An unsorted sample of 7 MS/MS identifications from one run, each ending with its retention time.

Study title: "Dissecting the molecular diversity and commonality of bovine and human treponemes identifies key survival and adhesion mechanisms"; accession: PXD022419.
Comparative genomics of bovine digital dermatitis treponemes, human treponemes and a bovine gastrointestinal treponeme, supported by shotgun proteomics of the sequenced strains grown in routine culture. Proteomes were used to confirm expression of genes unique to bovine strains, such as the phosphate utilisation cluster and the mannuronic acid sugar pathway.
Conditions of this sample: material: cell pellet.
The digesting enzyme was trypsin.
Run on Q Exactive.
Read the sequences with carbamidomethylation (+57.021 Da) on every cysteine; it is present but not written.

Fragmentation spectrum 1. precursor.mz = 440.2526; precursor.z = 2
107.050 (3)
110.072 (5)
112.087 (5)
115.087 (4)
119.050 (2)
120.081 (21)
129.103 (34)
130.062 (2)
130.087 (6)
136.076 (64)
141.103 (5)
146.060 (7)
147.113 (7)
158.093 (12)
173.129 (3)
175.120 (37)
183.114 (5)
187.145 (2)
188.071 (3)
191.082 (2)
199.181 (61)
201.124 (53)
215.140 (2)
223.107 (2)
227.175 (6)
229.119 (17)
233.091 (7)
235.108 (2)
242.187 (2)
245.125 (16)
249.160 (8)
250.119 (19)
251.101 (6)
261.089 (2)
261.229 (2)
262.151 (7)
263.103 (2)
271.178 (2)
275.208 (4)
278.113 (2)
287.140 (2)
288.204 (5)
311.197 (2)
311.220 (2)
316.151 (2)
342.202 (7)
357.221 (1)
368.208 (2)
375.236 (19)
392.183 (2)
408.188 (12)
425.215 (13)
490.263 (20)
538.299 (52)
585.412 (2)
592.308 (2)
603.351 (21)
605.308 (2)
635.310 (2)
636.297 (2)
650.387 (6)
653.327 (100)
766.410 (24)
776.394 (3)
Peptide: LIDLYSR [0.99]
Peak annotations: 112.087 is imm R-NH3, 136.076 is imm Y, 158.093 is y1-NH3, 175.120 is y1, 199.181 is a2, 201.124 is internal-ID-CO, 223.107 is internal-YS-CO, 227.175 is b2, 229.119 is internal-ID, 233.091 is internal-YS-H2O, 245.125 is y2-NH3, 251.101 is internal-YS, 262.151 is y2, 342.202 is b3, 392.183 is internal-DLY, 408.188 is y3-NH3, 425.215 is y3, 538.299 is y4, 635.310 is y5-H2O, 636.297 is y5-NH3, 653.327 is y5, 766.410 is y6
Elution time: 43.1 minutes

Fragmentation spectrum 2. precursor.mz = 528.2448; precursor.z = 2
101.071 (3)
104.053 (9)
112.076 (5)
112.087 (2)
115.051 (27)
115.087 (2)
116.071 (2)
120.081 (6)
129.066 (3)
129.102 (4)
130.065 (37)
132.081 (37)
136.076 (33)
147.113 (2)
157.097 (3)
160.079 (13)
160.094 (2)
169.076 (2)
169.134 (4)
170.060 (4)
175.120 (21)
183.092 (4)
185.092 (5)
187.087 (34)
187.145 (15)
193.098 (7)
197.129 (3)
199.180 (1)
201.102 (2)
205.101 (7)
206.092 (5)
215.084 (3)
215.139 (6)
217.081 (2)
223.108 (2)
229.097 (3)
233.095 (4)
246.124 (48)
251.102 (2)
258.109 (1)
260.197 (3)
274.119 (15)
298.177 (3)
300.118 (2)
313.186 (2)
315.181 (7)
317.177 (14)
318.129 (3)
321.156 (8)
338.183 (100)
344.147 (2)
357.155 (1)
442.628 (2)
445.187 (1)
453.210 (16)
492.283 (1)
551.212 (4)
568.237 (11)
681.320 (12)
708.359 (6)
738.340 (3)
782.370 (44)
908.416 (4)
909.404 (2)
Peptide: SWTIDDYR [0.99]
Peak annotations: 112.087 is imm R-NH3, 136.076 is imm Y, 175.120 is y1, 187.145 is internal-TI-CO, 197.129 is internal-TI-H2O, 215.139 is internal-TI, 246.124 is a2, 274.119 is b2, 321.156 is y2-NH3, 338.183 is y2, 344.147 is internal-IDD, 357.155 is b3-H2O, 453.210 is y3, 551.212 is y4-NH3, 568.237 is y4, 681.320 is y5, 782.370 is y6
Elution time: 46.7 minutes

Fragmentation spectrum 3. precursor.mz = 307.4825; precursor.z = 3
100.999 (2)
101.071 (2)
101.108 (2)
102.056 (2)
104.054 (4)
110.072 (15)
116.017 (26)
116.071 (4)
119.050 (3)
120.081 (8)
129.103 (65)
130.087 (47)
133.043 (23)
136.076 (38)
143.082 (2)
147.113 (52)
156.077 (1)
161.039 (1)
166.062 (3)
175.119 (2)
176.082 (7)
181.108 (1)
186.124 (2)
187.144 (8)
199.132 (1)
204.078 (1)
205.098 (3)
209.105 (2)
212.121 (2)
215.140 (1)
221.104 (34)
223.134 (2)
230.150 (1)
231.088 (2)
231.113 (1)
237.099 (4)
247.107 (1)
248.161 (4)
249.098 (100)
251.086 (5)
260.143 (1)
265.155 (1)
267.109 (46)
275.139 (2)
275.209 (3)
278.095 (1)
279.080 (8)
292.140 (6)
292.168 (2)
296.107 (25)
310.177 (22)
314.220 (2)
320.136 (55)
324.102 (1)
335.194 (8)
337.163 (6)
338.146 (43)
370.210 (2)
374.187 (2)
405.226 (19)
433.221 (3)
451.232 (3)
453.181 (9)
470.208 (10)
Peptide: EHALCYK [0.99]
Peak annotations: 101.108 is imm K, 102.056 is a1, 110.072 is imm H, 129.103 is y1-H2O, 130.087 is y1-NH3, 133.043 is imm C(cam), 136.076 is imm Y, 147.113 is y1, 181.108 is internal-HA-CO, 209.105 is internal-HA, 249.098 is b2-H2O, 267.109 is b2, 292.168 is y2-H2O, 296.107 is internal-CY-CO, 310.177 is y2, 320.136 is b3-H2O, 324.102 is internal-CY, 338.146 is b3, 433.221 is b4-H2O, 451.232 is b4, 453.181 is y3-NH3, 470.208 is y3
Elution time: 19.1 minutes

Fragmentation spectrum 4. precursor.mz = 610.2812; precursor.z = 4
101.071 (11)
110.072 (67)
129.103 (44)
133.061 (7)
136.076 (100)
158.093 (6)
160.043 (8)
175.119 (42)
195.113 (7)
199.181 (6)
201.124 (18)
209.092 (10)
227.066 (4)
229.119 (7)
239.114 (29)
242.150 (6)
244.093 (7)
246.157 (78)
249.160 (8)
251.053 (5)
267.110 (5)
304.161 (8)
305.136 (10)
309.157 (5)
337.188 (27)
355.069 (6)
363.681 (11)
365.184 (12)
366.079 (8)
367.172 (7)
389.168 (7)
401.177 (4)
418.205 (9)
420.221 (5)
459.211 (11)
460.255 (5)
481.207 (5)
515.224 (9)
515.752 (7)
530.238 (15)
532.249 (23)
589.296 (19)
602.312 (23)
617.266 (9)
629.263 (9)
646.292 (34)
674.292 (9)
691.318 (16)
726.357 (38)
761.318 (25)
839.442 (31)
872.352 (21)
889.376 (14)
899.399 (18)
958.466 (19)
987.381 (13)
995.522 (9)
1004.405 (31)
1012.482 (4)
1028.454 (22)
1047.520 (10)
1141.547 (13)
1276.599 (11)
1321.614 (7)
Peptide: HTQYSGKDLQYIDQDNNNER [0.99]
Peak annotations: 101.071 is imm Q, 110.072 is imm H, 136.076 is imm Y, 158.093 is y1-NH3, 175.119 is y1, 201.124 is internal-DL-CO, 229.119 is internal-DL, 239.114 is b2, 242.150 is internal-LQ, 244.093 is internal-DQ, 304.161 is y2, 367.172 is b3, 401.177 is y3-NH3, 418.205 is y3, 459.211 is b8(2+), 515.224 is y4-NH3, 515.752 is b9(2+), 530.238 is b4, 532.249 is y4, 617.266 is b5, 629.263 is y5-NH3, 646.292 is y5, 674.292 is b6, 691.318 is y17(3+), 761.318 is y6, 872.352 is y7-NH3, 889.376 is y7, 899.399 is b8-H2O, 987.381 is y8-NH3, 1004.405 is y8, 1012.482 is b9-H2O, 1321.614 is b11
Elution time: 31.7 minutes

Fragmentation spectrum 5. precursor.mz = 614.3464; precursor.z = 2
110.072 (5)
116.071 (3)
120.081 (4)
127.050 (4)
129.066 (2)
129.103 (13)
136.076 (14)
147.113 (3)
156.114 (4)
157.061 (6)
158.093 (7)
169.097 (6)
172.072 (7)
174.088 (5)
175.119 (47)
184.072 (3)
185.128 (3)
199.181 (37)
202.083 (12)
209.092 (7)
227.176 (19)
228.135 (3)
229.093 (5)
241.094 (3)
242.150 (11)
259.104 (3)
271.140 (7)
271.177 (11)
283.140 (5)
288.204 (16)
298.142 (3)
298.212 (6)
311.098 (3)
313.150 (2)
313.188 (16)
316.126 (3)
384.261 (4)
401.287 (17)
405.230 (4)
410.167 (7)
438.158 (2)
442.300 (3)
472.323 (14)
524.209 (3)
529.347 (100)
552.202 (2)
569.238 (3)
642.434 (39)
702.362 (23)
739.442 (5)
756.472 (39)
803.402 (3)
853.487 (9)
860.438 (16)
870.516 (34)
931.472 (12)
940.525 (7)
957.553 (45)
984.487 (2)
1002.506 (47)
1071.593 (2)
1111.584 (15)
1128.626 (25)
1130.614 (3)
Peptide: VGNSNNLGAIIR [0.99]
Peak annotations: 129.066 is internal-GA, 129.103 is a2, 158.093 is y1-NH3, 172.072 is internal-GN, 174.088 is internal-NS-CO, 175.119 is y1, 184.072 is internal-NS-H2O, 185.128 is internal-AI, 202.083 is internal-NS, 228.135 is internal-NL, 229.093 is internal-NN, 241.094 is internal-GNS-H2O, 242.150 is internal-LGA, 259.104 is internal-GNS, 271.140 is b3, 271.177 is y2-NH3, 288.204 is y2, 316.126 is internal-NSN, 384.261 is y3-NH3, 401.287 is y3, 472.323 is y4, 529.347 is y5, 569.238 is b6-NH3, 642.434 is y6, 739.442 is y7-NH3, 756.472 is y7, 853.487 is y8-NH3, 870.516 is y8, 940.525 is y9-NH3, 957.553 is y9, 1071.593 is y10, 1111.584 is y11-NH3, 1128.626 is y11
Probably mixed in: IIAAGTPAEVMR (2+), giving 227.176 is b2, 298.212 is b3, 405.230 is y3, 702.362 is y6, 931.472 is y9, 1002.506 is y10
Elution time: 41.0 minutes

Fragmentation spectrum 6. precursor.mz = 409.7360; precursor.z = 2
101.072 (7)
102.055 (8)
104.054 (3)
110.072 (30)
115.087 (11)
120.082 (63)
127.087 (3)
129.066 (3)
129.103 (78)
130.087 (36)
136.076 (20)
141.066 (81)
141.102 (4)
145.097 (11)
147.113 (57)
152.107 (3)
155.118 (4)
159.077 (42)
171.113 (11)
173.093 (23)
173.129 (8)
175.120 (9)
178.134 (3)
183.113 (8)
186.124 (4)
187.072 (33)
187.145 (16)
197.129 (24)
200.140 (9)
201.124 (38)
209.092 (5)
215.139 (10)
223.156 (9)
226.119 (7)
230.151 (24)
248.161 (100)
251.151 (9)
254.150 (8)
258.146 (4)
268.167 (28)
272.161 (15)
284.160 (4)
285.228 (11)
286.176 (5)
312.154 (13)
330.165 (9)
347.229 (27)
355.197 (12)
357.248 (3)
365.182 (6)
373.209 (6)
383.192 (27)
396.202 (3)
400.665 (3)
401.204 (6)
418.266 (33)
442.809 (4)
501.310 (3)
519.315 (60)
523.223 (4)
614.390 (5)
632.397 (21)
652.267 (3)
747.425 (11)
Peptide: ADLTAVTK [0.99]
Peak annotations: 129.103 is y1-H2O, 130.087 is y1-NH3, 145.097 is internal-TA-CO, 147.113 is y1, 159.077 is a2, 171.113 is internal-AV, 173.093 is internal-TA, 187.072 is b2, 187.145 is internal-LT-CO, 197.129 is internal-LT-H2O, 201.124 is y4-NH3(2+), 215.139 is internal-LT, 230.151 is y2-H2O, 248.161 is y2, 268.167 is internal-LTA-H2O, 272.161 is a3, 286.176 is internal-LTA, 312.154 is internal-DLT-H2O, 330.165 is internal-DLT, 347.229 is y3, 373.209 is a4, 383.192 is b4-H2O, 401.204 is b4, 418.266 is y4, 519.315 is y5, 614.390 is y6-H2O, 632.397 is y6, 747.425 is y7
Elution time: 26.7 minutes

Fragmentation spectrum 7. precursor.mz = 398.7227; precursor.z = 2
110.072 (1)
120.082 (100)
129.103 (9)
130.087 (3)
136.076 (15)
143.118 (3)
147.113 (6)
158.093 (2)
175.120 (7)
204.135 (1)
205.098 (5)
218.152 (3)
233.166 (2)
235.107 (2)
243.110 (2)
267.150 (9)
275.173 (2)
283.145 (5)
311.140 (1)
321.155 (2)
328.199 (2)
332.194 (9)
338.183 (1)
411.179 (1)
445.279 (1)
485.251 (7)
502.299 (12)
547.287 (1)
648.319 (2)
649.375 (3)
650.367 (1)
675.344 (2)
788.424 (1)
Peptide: FFGIGGAK [0.99]
Peak annotations: 120.082 is imm F, 129.103 is y1-H2O, 130.087 is y1-NH3, 147.113 is y1, 205.098 is internal-FG, 218.152 is y2, 267.150 is a2, 275.173 is y3, 332.194 is y4, 445.279 is y5, 502.299 is y6, 649.375 is y7
Elution time: 46.2 minutes